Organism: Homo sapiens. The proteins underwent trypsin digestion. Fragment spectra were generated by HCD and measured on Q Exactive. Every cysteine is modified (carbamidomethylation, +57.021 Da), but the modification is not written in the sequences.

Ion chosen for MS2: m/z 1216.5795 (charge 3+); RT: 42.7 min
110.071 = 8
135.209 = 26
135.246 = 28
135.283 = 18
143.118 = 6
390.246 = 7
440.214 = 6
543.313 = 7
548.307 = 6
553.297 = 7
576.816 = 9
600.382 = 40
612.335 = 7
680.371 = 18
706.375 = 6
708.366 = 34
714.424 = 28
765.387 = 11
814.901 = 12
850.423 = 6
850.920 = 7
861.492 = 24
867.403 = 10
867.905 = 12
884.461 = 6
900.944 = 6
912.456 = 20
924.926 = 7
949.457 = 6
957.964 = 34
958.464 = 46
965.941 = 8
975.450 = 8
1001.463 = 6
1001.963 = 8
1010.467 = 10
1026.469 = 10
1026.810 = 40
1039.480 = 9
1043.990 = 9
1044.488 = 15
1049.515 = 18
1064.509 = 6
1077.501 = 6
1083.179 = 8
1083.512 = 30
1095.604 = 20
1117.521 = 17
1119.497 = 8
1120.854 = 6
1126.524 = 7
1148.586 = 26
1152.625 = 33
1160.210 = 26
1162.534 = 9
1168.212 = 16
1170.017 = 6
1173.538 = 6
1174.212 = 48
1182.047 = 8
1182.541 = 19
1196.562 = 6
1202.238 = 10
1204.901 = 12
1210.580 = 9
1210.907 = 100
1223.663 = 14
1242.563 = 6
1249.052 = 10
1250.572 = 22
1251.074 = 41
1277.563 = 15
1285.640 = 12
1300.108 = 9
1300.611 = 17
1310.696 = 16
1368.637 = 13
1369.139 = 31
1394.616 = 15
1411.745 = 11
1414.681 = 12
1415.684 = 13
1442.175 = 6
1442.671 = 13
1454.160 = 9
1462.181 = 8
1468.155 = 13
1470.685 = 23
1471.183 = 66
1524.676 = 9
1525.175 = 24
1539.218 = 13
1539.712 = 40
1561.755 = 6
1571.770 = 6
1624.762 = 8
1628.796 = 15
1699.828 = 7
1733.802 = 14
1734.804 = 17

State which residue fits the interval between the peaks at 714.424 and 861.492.
Spacing 147.068 -> phenylalanine (F), residue mass 147.068.

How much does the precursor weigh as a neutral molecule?
The m/z less the proton mass (1.00728), all multiplied by 3, is 3646.717 Da.

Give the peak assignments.
390.246: y3, 600.382: y5, 714.424: y6, 861.492: y7, 1095.604: y9, 548.307: y9^2, 1152.625: y10, 576.816: y10^2, 1223.663: y11, 612.335: y11^2, 1310.696: y12, 1411.745: y13, 706.375: y13^2, 1571.770: y14, 1628.796: y15, 814.901: y15^2, 1699.828: y16, 850.423: y16^2, 900.944: y17^2, 957.964: y18^2, 1043.990: y20^2, 1117.521: y21^2, 1182.047: y22^2, 1250.572: y23^2, 1300.108: y24^2, 1368.637: y25^2, 1442.175: y26^2, 1470.685: y27^2, 1539.218: y28^2, 708.366: b7, 765.387: b8, 912.456: b9, 1049.515: b10, 1148.586: b11, 1285.640: b12, 1414.681: b13, 1561.755: b14, 1733.802: b16, 867.403: b16^2, 1010.467: b19^2, 1524.676: b29^2, 949.457: y18-17^2, 1173.538: y22-17^2, 1462.181: y27-17^2, 440.214: b5-18, 553.297: b6-18, 965.941: b18-18^2, 1001.463: b19-18^2, 1001.963: b19-17^2, 143.118: a2, 680.371: a7, 884.461: a9, 1210.580: p-18^3, 1210.907: p-17^3, 110.071: immonium H, 850.920: y16^2+i, 867.905: b16^2+i, 958.464: y18^2+i, 1044.488: y20^2+i, 1182.541: y22^2+i, 1251.074: y23^2+i, 1300.611: y24^2+i, 1369.139: y25^2+i, 1415.684: b13+i, 1442.671: y26^2+i, 1471.183: y27^2+i, 1525.175: b29^2+i, 1539.712: y28^2+i, 1734.804: b16+i

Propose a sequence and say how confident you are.
GLTEGLHGFHVHEFGDNTAGCTSAGPHFNPLSRK (very strong, 99%)

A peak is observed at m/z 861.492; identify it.
The identity of the m/z 861.492 peak is y7: the last 7 residues (FNPLSRK), charge 1+.

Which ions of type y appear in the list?
y3, y5, y6, y7, y9, y10, y11, y12, y13, y14, y15, y16, y17, y18, y20, y21, y22, y23, y24, y25, y26, y27 and y28.

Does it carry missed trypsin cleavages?
Cleavage did not occur after R33; the total is 1.